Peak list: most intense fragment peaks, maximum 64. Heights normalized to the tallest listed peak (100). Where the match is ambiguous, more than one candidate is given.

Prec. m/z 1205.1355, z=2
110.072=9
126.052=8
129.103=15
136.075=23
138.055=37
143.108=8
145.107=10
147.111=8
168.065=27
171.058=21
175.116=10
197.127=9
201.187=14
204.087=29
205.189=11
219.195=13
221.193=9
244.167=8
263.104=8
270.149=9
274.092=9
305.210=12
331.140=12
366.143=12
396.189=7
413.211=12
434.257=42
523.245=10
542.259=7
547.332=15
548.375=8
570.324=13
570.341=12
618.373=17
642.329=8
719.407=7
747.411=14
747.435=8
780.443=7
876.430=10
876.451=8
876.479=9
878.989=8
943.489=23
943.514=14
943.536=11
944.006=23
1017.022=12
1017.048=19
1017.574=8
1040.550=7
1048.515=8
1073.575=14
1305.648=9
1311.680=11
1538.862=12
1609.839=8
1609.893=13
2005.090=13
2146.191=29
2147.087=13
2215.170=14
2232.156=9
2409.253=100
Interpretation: [+304.2054]-ELAEEK[+304.2054]ETAFEFLSSA, 0.99
PTMs: an iTRAQ 8-plex tag on the N-terminus and an iTRAQ 8-plex tag on K6
Molecular formula: C94[13C]14H169N23[15N]2O36
Precursor mass error: -0.3 ppm
Explained intensity: 24%
Bond coverage: 11 of 15
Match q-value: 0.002
Protein's organism: Felis catus
Measured neutral mass: 2408.256 Da
Order not fixed by the main ion series: K6-T8, S14-A16
Identified fragments: [(434.257, "b(1)+"), (547.332, "b(2)+"), (618.373, "b(3)+"), (747.411, "b(4)+"), (876.451, "b(5)+"), (878.989, "b(10)++"), (943.514, "b(11)++"), (1017.048, "b(12)++"), (1073.575, "b(13)++"), (1538.862, "b(8)+"), (1609.893, "b(9)+"), (2146.191, "b(13)+"), (2215.170, "b(14)-H2O+")]

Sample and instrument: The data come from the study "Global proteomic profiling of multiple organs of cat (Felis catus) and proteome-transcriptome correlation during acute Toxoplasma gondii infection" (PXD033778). This one is from Felis catus. Experimental condition: time: 7 days post-infection. Digestion: trypsin. The instrument was TripleTOF 5600.